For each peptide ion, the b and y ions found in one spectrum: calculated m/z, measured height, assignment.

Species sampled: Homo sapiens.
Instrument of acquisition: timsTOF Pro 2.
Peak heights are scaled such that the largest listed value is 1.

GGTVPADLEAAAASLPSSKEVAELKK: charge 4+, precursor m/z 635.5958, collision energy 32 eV
598.283/0.386[b7] 608.351/0.421[y11++] 708.409/1.000[y13++] 743.927/0.526[y14++] 915.004/0.421[y18++]
1031.609/0.175[y9] 1064.578/0.211[y21++] 1215.694/0.702[y11]

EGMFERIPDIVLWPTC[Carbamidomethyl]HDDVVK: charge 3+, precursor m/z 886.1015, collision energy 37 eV
246.181/0.282[y2] 460.277/0.449[y4] 535.750/0.628[y9++] 644.324/0.128[b11++] 685.332/0.577[y11++]
700.866/0.769[b12++] 793.905/0.128[b13++] 872.393/0.551[y7] 960.461/0.949[b8] 1070.494/0.308[y9]
1206.062/1.000[b20++] 1256.573/0.269[y10] 1287.640/0.551[b11]

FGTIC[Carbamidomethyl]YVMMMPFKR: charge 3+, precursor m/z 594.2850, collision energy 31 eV
306.145/0.397[b3] 405.212/0.199[y6++] 450.282/0.199[y3] 470.732/0.298[y7++] 520.266/0.546[y8++]
547.335/1.000[y4] 678.376/0.454[y5] 681.813/0.220[y10++] 809.416/0.426[y6] 817.390/0.071[y13++]
940.457/0.177[y7] 1039.525/0.383[y8] 1202.588/0.248[y9] 1362.619/0.184[y10]

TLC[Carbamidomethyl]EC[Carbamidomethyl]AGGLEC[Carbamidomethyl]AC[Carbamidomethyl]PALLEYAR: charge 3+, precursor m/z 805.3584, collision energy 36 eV
215.139/0.795[b2] 466.764/0.614[y8++] 651.346/0.133[y5] 764.430/0.530[y6] 792.302/0.506[b7]
835.467/0.747[y7] 932.520/0.542[y8] 962.407/0.120[b9] 1020.453/1.000[y18++] 1092.551/0.133[y9]
1163.588/0.145[y10]

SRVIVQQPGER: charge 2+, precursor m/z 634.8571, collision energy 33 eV
244.140/1.000[b2] 343.209/0.395[b3] 456.293/0.938[b4] 458.236/0.556[y4] 555.361/0.259[b5]
586.294/0.309[y5] 683.420/0.309[b6] 714.353/0.420[y6] 811.478/0.161[b7] 813.421/0.605[y7]
908.531/0.123[b8] 926.505/0.407[y8] 965.553/0.358[b9] 1025.574/0.481[y9] 1094.595/0.531[b10]

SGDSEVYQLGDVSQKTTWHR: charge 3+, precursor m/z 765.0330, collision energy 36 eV
260.088/0.118[b3] 312.178/0.538[y2] 347.120/0.301[b4] 476.162/0.543[b5] 478.757/0.167[y7++]
522.273/0.441[y8++] 571.807/0.231[y9++] 575.231/0.323[b6] 599.305/0.140[y4] 629.320/0.323[y10++]
657.831/0.586[y11++] 700.353/0.118[y5] 714.373/0.479[y12++] 738.294/0.054[b7] 778.402/0.570[y13++]
828.448/0.065[y6] 859.934/1.000[y14++] 909.468/0.457[y15++] 956.506/0.161[y7] 973.990/0.371[y16++]
979.437/0.215[b9] 1017.506/0.145[y17++] 1103.530/0.124[y19++] 1142.607/0.075[y9] 1250.554/0.054[b12]
1257.633/0.129[y10] 1314.655/0.231[y11] 1427.739/0.129[y12]